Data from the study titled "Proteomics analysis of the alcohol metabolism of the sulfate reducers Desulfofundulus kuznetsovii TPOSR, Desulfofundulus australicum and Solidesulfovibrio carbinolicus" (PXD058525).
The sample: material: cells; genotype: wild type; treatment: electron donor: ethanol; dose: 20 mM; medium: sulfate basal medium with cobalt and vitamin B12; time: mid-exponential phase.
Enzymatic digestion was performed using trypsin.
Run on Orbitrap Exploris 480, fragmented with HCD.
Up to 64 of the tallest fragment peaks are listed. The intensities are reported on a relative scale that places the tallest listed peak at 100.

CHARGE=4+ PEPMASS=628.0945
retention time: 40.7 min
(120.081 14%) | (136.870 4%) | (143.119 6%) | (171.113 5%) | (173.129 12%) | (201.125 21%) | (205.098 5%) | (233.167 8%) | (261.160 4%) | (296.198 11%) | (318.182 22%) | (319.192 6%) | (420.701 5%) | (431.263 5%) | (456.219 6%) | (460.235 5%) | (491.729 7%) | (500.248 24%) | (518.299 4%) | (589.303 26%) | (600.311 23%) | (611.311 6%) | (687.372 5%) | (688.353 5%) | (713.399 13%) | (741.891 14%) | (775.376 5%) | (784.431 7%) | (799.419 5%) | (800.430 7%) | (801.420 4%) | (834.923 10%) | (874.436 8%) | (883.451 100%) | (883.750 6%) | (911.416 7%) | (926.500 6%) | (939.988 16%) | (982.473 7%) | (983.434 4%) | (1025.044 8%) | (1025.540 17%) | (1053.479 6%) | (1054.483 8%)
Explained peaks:
mz,ion
883.451,y18^2
589.303,y18^3
600.311,y6
318.182,int LFG
201.125,b2
1025.540,y21^2 iso1
939.988,y19^2
120.081,imm. F
741.891,y15^2
713.399,y7
173.129,a2
296.198,b3-H2O
834.923,y17^2
1025.044,y21^2
874.436,y18-H2O^2
233.167,int LF-CO
784.431,y8
143.119,int GL-CO
926.500,y10
205.098,int FG
799.419,y24^3
171.113,int GL
518.299,b5
261.160,int LF
What it could be:
* LSLFGLLPADAREEAAAALSGHTAK (prob. 99%)
Chemical formula: C111H181N31O35
Theoretical neutral mass: 2508.3336 Da
Explained intensity: 73%
Protein: CBS domain-containing protein (C3Y92_07730, A0A4P6HIX3)
Location: 172-196
Neutral mass: 2508.349 Da
Order not shown by the fragments: L3-F4, A9-D10, A11-A15, S20-K25